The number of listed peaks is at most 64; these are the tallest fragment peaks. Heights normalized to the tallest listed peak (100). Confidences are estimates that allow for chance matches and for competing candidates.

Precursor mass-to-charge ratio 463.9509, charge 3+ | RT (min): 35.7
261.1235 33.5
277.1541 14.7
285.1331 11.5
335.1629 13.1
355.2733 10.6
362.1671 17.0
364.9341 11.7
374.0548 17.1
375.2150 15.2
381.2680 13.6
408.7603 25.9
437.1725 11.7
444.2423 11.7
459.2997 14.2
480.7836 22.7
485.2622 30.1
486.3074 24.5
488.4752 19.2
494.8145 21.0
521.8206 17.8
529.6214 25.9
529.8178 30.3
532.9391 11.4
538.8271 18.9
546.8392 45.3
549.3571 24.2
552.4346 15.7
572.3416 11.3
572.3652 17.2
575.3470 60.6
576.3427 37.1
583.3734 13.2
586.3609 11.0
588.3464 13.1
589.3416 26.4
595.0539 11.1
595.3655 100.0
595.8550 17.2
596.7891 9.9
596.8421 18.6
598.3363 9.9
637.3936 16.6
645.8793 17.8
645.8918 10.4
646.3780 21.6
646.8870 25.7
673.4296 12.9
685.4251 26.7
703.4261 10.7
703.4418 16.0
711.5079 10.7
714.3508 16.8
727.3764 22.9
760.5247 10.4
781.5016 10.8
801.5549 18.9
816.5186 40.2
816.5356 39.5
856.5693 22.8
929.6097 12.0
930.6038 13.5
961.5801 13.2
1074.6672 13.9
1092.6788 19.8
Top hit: VTPYILKKLDSI, probability 0.99
PTMs: none
Monoisotopic mass: 1388.8279 Da
Precursor error: +2.1 ppm
Explained intensity: 30%
Backbone bonds with an ion: 8 of 11
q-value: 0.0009
Source protein: Mitochondrial import receptor subunit TOM5 homolog (Tomm5, B1AXP6)
Measured neutral mass: 1388.831 Da
Fragment annotation: internal ILK 355.2733, y7^2 408.7603, y9^2 546.8392, y5 575.3470, b10^2 586.3609, y10^2 595.3655, y11^2 645.8918, y6-H2O 685.4251, y6 703.4418, y7 816.5186, y8 929.6097, y9-H2O 1074.6672, y9 1092.6788

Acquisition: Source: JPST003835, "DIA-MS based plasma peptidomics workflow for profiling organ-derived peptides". Species of origin: Mus musculus. Recorded for this sample: material: liver; extract: endogenous peptide extract. No protease was used to prepare these peptides. Data were collected on timsTOF HT.